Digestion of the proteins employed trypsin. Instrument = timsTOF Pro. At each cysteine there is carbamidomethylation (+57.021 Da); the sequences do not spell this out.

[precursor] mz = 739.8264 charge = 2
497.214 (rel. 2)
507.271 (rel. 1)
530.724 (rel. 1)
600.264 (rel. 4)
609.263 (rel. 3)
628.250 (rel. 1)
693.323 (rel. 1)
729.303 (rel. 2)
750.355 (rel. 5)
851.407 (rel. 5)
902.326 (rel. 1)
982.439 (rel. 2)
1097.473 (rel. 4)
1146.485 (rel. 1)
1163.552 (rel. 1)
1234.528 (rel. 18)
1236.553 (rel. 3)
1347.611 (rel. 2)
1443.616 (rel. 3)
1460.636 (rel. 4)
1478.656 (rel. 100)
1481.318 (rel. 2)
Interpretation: MLHDMTGADSSVSK
Posterior probability: 0.99
Modifications: none
Elemental formula: C59H99N17O23S2
Calculated monoisotopic mass: 1477.6541 Da
Neutral mass: 1477.638 Da
Residues whose order the peaks leave open: A8-D9, S10-K14
Peak annotations:
m/z 507.271: y5+
m/z 693.323: y7+
m/z 750.355: y8+
m/z 851.407: y9+
m/z 982.439: y10+
m/z 1097.473: y11+
m/z 1234.528: y12+
m/z 1347.611: y13+
m/z 497.214: b4+
m/z 628.250: b5+
m/z 729.303: b6+
m/z 609.263: y12-NH3++
m/z 1478.656: precursor+